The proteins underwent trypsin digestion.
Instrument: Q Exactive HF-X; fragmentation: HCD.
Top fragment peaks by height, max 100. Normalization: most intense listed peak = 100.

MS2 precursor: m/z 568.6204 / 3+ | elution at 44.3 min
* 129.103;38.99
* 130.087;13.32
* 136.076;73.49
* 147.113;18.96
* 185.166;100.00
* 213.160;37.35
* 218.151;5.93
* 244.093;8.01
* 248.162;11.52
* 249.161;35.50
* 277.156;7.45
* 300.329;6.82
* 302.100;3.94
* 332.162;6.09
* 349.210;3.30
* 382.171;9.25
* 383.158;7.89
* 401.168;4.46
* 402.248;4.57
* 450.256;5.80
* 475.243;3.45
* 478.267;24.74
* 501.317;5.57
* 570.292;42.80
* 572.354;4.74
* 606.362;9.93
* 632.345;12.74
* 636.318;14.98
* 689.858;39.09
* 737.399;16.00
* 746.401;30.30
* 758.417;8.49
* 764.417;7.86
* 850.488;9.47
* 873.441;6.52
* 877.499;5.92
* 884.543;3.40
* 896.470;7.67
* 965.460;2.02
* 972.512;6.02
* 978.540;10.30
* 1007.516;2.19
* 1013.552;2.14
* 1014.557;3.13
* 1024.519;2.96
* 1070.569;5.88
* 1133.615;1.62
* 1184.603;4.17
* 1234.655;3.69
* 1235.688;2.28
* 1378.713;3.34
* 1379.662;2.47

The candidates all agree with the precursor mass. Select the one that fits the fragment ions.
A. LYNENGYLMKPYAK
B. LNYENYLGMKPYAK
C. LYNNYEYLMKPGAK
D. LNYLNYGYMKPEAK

Option A.

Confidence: 99%
What each peak is: imm Y (136.076), y1-18 (129.103), a2 (249.161), y4 (478.267), y1 (147.113), y6 (737.399), y1-17 (130.087), y5 (606.362), y7 (850.488), b2 (277.156), internal PYA (332.162), y2 (218.151), y9 (1070.569), y8 (1013.552)